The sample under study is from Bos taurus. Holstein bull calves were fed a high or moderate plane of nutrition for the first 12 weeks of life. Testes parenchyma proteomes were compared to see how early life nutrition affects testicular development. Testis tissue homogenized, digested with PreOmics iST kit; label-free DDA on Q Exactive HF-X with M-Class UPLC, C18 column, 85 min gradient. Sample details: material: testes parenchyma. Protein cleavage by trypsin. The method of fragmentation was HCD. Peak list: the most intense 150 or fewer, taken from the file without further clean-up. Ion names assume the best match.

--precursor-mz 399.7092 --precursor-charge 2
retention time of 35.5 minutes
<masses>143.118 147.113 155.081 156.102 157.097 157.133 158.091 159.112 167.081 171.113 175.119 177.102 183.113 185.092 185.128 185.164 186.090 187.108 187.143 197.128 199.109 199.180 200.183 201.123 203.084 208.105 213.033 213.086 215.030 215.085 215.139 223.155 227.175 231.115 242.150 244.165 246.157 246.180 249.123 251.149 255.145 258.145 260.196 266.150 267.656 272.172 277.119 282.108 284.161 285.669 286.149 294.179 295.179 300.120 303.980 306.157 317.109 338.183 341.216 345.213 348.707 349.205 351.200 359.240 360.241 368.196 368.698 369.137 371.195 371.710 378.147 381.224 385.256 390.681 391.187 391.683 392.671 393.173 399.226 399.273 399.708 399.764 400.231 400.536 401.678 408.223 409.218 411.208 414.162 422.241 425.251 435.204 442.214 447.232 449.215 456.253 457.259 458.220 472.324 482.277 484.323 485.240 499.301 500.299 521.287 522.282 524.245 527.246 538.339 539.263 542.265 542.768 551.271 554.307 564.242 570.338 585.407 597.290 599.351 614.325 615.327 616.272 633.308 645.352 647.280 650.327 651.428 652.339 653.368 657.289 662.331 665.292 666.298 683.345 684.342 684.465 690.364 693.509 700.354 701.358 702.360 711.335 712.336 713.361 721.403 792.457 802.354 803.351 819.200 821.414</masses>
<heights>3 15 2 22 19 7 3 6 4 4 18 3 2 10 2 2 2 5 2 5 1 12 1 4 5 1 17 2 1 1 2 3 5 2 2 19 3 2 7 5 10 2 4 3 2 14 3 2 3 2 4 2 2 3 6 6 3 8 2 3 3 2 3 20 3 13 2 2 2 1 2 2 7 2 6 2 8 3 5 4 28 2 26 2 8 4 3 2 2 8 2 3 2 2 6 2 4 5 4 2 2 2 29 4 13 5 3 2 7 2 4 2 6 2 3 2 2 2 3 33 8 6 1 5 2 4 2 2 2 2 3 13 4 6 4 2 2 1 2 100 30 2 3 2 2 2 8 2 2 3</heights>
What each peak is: a2 157.097, y1-NH3 158.091, b2-H2O 167.081, y1 175.119, b2 185.092, y2-NH3 255.145, y2 272.172, b3-H2O 282.108, b3 300.120, int. SDN 317.109, y3 385.256, precursor^2 399.708, b4 414.162, y4-NH3 482.277, y4 499.301, y4 iso1 500.299, b5 527.246, y5 614.325, y5 iso1 615.327, y6-H2O 683.345, y6-H2O iso1 684.342, y6 701.358, y6 iso1 702.360
Ranked matches:
- PSDNLPR: 99%
Modifications: none
Calculated mass: 797.4032 Da
Mass error: +0.9 ppm
Intensity explained: 39%
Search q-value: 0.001
Protein: 2',3'-cyclic-nucleotide 3'-phosphodiesterase (CNP, P06623)
Location: 298-304
Organism: Bos taurus
Observed mass: 797.404 Da
Peptide ends: one end was not made by the enzyme
Residues the ladder does not order: none